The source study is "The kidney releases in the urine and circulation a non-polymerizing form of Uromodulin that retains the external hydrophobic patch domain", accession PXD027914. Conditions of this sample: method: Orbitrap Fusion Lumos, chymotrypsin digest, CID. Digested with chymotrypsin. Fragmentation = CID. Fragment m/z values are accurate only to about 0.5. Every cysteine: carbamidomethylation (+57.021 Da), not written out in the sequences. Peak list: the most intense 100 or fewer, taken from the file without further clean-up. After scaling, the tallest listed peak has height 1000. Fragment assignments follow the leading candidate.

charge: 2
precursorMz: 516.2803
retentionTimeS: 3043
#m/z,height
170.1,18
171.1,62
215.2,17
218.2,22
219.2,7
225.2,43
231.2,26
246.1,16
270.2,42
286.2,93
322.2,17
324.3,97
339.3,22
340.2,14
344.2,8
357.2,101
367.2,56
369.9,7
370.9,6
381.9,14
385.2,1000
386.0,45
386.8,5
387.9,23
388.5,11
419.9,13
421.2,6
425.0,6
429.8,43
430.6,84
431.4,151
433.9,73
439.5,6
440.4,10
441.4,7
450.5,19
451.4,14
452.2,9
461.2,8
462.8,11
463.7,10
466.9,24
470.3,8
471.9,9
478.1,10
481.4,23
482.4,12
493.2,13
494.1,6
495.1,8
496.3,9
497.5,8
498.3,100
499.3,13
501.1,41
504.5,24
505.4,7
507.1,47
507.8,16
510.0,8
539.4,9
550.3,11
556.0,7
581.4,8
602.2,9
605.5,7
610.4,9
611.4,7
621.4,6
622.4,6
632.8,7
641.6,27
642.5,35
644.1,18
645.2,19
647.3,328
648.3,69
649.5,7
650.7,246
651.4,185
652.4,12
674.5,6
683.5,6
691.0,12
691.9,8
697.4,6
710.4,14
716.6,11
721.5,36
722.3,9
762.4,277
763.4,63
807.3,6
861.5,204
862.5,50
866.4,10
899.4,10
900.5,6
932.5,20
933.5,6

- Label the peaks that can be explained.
  b2 = 171.1 | b3 = 270.2 | y5^2+ = 324.3 | a4 = 357.2 | b4-H2O = 367.2 | b4 = 385.2 | b4 isotope = 386.0 | y7^2+ = 431.4 | y8^2+ = 466.9 | y5 = 647.3 | y5 isotope = 648.3 | y6 = 762.4 | y6 isotope = 763.4 | y7 = 861.5 | y7 isotope = 862.5 | y8 = 932.5 | y8 isotope = 933.5

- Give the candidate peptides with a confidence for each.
  VAVDPVERF
Confidence: very high
Other possibilities: nothing close